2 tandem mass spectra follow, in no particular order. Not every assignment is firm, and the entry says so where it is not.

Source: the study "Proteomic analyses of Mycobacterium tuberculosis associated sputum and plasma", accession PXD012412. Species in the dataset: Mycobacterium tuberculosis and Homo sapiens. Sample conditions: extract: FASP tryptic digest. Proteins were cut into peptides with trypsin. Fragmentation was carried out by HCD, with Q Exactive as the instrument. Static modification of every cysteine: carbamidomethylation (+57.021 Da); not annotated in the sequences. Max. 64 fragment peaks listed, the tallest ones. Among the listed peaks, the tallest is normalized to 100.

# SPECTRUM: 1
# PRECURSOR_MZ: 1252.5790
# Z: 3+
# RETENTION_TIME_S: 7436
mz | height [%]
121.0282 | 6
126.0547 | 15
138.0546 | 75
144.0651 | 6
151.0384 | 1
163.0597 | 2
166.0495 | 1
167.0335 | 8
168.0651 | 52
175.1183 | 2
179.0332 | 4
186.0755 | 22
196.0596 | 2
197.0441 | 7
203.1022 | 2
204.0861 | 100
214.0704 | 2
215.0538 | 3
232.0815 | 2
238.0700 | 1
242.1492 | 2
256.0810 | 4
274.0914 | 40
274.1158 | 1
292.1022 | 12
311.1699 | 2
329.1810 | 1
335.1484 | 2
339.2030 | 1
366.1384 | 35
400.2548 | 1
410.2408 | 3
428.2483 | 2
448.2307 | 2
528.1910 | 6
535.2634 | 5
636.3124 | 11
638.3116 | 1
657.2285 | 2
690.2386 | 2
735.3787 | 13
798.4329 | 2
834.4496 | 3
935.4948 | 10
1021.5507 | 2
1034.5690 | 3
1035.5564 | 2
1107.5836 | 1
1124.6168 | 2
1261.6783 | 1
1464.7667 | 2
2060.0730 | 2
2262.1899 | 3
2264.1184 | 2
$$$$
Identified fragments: no assignments
Putative peptide: no reliable match

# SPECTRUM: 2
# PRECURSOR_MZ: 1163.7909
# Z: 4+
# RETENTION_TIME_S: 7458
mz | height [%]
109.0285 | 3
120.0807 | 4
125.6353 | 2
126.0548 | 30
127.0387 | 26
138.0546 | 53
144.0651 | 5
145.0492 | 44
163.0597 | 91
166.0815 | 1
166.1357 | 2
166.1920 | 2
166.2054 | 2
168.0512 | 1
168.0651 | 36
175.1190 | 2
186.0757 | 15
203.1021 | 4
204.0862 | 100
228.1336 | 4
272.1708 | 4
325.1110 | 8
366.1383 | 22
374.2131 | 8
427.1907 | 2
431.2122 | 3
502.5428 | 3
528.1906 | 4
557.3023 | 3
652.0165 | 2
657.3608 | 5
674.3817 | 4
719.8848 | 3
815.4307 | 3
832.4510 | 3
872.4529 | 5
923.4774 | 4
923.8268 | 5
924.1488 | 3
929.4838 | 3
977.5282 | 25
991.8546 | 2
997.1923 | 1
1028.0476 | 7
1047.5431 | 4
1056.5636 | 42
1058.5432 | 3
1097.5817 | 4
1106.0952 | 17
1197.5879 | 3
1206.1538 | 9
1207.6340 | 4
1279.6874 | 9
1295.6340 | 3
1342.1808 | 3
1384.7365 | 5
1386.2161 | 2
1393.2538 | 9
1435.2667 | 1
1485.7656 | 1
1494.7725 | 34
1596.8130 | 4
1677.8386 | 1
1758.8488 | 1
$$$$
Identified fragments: 175.1190 = y1 | 374.2131 = y3 | 719.8848 = y13^2 | 872.4529 = y16^2 | 977.5282 = y18^2 | 652.0165 = y18^3 | 1028.0476 = y19^2 | 1056.5636 = y20^2 | 1106.0952 = y21^2 | 1206.1538 = y23^2 | 1279.6874 = y24^2 | 228.1336 = b2 | 674.3817 = b6 | 832.4510 = b8 | 1047.5431 = y20-H2O^2 | 1097.5817 = y21-NH3^2 | 557.3023 = b5-H2O | 657.3608 = b6-NH3 | 815.4307 = b8-NH3 | 138.0546 = oxonium HexNAc fragment | 144.0651 = oxonium HexNAc fragment | 168.0651 = oxonium HexNAc-2H2O | 186.0757 = oxonium HexNAc-H2O | 204.0862 = oxonium HexNAc | 366.1383 = oxonium HexHexNAc | 528.1906 = oxonium Hex2HexNAc | 1393.2538 = Y0^2 | 1494.7725 = Y1^2 | 120.0807 = immonium F
Putative peptide: LN(HexNAc2Hex9)FSLVGTPLSAFGNLRPVLAEDAQR at M+2, 90%
Calculated mass: 4649.1264 Da; Protein: Integrin alpha-M (ITGAM, P11215); Protein's organism: Homo sapiens; Order taken from the database: L1-N2, S4-L5, P9-L10, S11-F13, G14-D23, A24-Q25